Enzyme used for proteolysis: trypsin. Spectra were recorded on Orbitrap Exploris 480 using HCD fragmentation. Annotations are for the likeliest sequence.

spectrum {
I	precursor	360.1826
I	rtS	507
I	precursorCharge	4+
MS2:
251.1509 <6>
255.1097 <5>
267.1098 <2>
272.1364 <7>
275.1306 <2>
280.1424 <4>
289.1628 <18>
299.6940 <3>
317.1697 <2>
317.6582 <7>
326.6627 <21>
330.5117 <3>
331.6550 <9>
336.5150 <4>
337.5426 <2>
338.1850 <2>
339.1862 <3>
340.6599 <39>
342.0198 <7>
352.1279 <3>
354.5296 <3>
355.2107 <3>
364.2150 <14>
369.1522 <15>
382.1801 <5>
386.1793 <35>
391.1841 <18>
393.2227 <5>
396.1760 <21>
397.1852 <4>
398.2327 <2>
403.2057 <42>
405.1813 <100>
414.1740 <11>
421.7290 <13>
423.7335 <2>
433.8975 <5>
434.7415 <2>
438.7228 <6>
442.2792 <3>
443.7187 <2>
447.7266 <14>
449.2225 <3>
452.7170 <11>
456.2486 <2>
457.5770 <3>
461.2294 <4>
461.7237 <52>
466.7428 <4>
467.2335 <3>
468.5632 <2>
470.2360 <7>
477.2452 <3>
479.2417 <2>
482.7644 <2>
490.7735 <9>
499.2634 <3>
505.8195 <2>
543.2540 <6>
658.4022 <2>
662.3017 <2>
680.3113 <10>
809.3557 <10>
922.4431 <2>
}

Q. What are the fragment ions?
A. 267.1098 -> internal EH, 272.1364 -> y2-NH3, 289.1628 -> y2, 331.6550 -> b5-H2O++, 340.6599 -> b5++, 386.1793 -> y3-NH3, 396.1760 -> b6-H2O++, 397.1852 -> b3-NH3, 403.2057 -> y3, 405.1813 -> b6++, 452.7170 -> b7-H2O++, 461.7237 -> b7++, 499.2634 -> y4-NH3, 543.2540 -> b4, 662.3017 -> b5-H2O, 680.3113 -> b5, 809.3557 -> b6, 922.4431 -> b7

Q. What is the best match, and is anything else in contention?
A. ERQEHELINNR
Estimated confidence: 0.90

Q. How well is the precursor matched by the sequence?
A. Error in ppm: -7.5 (calculated m/z 360.1853).